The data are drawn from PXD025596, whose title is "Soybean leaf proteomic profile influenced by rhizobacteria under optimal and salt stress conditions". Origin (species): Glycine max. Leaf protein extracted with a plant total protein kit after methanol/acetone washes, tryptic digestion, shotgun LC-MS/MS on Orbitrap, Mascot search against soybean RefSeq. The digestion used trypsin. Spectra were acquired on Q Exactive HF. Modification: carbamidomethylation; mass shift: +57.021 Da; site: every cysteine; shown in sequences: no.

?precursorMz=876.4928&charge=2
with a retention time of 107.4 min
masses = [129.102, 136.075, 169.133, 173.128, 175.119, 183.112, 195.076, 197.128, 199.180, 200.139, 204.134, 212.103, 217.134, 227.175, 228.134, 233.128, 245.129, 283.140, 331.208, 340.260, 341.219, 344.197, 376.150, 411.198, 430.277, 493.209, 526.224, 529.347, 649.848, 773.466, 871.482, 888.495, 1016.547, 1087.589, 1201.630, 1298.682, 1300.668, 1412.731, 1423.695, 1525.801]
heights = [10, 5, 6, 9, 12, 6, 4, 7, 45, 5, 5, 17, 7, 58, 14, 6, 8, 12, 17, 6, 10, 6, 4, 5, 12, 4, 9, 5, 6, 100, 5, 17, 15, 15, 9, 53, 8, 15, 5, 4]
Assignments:
| m/z | ion |
|---|---|
| 175.119 | y1+ |
| 331.208 | y3+ |
| 430.277 | y4+ |
| 529.347 | y5+ |
| 773.466 | y7+ |
| 888.495 | y8+ |
| 1016.547 | y9+ |
| 1087.589 | y10+ |
| 1201.630 | y11+ |
| 1298.682 | y12+ |
| 649.848 | y12++ |
| 1412.731 | y13+ |
| 1525.801 | y14+ |
| 227.175 | b2+ |
| 340.260 | b3+ |
| 199.180 | a2+ |
| 200.139 | int(IN-CO) |
| 212.103 | int(NP) |
| 217.134 | int(PF-CO) |
| 228.134 | int(IN) |
| 245.129 | int(PF) |
| 283.140 | int(PNA) |
| 341.219 | int(LIN) |
| 344.197 | int(PFV) |
| 411.198 | int(PNAQ) |
| 526.224 | int(PNAQD) |
Candidate: ILINPNAQDPFVVGVR, almost certain
Modifications: none
Molecular formula: C80H130N22O22
Calculated mass: 1750.9730 Da
Intensity explained: 85%
Cleavages seen: 12 of 15